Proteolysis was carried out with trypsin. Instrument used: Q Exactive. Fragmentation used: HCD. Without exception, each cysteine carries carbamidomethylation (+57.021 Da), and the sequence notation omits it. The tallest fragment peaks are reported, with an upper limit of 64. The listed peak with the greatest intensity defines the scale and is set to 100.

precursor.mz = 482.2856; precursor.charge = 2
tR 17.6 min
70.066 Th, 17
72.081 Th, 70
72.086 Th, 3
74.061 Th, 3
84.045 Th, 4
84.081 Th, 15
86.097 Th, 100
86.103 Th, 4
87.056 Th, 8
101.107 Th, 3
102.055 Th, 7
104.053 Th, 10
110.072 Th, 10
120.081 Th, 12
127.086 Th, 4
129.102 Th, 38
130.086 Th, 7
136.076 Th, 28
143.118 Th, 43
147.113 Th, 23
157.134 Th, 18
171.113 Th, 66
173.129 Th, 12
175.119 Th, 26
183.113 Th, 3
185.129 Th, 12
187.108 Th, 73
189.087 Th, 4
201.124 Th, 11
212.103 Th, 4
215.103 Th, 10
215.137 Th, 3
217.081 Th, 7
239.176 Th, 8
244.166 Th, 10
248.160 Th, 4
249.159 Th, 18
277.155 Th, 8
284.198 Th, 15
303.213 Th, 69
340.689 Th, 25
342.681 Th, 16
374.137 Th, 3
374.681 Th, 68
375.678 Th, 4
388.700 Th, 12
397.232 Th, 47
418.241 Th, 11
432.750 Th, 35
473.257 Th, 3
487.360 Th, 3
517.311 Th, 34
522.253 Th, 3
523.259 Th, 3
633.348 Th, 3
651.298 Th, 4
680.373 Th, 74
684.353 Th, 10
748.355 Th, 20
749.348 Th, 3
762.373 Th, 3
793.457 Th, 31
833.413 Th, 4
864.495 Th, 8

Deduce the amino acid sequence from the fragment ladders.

The precursor ion (m/z 482.2856, charge 2+) has a neutral mass of 962.557 Da.

y series, C-terminal end first, starting from the mass of water plus a proton (19.018):
y1 175.119: +156.101 = R
y2 303.213: +128.094 = K
y3 418.241: +115.028 = D
y4 517.311: +99.070 = V
y5 680.373: +163.062 = Y
y6 793.457: +113.084 = L/I
y7 864.495: +71.038 = A
Final y -> MH+: 99.07 = V

The b ions, taken from the N-terminus, build up from a proton (1.007):
b2 171.113: +170.106 = tentatively A + V, or G + L/I, order unknown
b3 284.198: +113.085 = L/I

Match: VAIYVDKR, calculated mass 962.555 Da. Telling L from I takes more than these masses.

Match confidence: confident, 99%
Annotated peaks: 175.119 (y1) | 303.213 (y2) | 418.241 (y3) | 517.311 (y4) | 680.373 (y5) | 340.689 (y5++) | 793.457 (y6) | 397.232 (y6++) | 864.495 (y7) | 432.750 (y7++) | 171.113 (b2) | 284.198 (b3) | 143.118 (a2) | 157.134 (internal-AI-CO) | 185.129 (internal-AI) | 187.108 (internal-VD-CO) | 215.103 (internal-VD) | 249.159 (internal-IY-CO) | 277.155 (internal-IY) | 72.081 (immonium V) | 84.081 (immonium K-NH3) | 86.097 (immonium L/I) | 101.107 (immonium K) | 136.076 (immonium Y)